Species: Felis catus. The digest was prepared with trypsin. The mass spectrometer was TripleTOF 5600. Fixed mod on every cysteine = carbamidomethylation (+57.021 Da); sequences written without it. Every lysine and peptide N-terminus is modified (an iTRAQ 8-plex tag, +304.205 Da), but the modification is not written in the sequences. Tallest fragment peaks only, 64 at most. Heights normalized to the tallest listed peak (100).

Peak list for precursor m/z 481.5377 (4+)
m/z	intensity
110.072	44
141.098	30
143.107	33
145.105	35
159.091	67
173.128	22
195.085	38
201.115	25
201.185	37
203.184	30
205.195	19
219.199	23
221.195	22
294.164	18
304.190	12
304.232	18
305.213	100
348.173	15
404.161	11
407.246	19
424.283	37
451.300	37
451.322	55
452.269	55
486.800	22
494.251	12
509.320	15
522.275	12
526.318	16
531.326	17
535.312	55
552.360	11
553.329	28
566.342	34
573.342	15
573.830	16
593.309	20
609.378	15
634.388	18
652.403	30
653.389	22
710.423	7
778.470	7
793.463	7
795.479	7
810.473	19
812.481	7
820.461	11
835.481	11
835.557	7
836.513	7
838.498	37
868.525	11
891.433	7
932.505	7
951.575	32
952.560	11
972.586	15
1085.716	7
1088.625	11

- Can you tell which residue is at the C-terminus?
  That is lysine (K).

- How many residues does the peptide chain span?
  Residues: 11.

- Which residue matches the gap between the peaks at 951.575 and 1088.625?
  The interval measures 137.050 and matches histidine (H), residue mass 137.059.

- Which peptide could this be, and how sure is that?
  1) FTVWLHGVLDK	confident, 99%

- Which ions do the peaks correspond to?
  451.322  y1
566.342  y2
972.586  y6
486.800  y6(2+)
553.329  b2
652.403  b3
838.498  b4
951.575  b5
1088.625  b6
535.312  b2-18
634.388  b3-18
820.461  b4-18
424.283  a1
407.246  internal LHGV
110.072  imm H
159.091  imm W
305.213  whole tag

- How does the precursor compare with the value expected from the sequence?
  Error in ppm: -1.2 (calculated m/z 481.5383).

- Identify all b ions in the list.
  b2, b3, b4, b5 and b6.

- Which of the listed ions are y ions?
  y1, y2 and y6.